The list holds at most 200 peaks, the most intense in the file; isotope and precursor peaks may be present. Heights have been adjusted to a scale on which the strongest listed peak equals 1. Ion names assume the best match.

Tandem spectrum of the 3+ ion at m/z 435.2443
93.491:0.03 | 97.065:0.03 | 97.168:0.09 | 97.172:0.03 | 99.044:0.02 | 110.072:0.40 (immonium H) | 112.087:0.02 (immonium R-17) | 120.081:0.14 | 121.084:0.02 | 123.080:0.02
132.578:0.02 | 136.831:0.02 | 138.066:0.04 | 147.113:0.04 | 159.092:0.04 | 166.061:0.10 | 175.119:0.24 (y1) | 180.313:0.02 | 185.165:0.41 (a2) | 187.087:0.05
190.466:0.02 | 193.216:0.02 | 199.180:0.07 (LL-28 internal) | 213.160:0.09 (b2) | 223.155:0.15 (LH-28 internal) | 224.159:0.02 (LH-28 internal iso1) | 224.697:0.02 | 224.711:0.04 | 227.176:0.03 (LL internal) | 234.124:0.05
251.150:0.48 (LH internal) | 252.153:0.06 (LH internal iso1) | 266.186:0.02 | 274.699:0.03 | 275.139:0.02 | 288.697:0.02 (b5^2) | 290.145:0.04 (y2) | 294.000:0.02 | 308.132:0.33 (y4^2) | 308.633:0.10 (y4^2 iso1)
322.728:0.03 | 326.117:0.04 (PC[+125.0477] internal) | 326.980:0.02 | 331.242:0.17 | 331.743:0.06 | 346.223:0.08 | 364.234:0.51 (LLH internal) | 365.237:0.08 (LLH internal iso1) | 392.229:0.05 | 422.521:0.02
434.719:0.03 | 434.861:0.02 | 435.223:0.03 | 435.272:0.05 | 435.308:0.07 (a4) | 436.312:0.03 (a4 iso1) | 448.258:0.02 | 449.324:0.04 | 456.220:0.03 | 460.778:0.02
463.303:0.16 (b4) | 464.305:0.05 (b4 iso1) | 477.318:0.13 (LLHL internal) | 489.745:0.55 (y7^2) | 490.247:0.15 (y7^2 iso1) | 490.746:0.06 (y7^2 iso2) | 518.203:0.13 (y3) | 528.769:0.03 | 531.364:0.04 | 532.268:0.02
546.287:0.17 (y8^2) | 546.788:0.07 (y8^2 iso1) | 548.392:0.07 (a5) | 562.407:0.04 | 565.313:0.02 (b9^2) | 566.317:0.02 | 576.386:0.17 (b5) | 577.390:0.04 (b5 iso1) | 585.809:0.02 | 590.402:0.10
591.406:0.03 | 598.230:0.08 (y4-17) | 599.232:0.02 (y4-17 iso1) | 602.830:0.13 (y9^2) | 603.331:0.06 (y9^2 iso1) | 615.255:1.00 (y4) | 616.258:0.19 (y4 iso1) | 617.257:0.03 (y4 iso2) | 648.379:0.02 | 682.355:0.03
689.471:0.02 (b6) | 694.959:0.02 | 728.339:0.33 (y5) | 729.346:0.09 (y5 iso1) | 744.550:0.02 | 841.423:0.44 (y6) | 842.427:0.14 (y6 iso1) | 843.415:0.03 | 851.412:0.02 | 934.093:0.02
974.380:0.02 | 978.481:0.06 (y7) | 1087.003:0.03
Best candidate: VLLHLLPC[+125.0477]DR
How sure: 99%
PTMs: N-ethylmaleimide on C8
Calculated mass: 1302.7118 Da
Precursor error: -0.6 ppm
Explained intensity: 78%
Bond coverage: 9 of 9
From protein: Probable ubiquitin carboxyl-terminal hydrolase FAF (faf, P55824)
Location: 1135-1144

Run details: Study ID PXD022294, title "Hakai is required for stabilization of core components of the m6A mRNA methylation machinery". The sample material stems from Drosophila melanogaster. Conditions of this sample: strain: S2R+; material: cells; genotype: control knockdown (lacZ dsRNA). The digesting enzyme was trypsin. Acquired on Q Exactive Plus with HCD.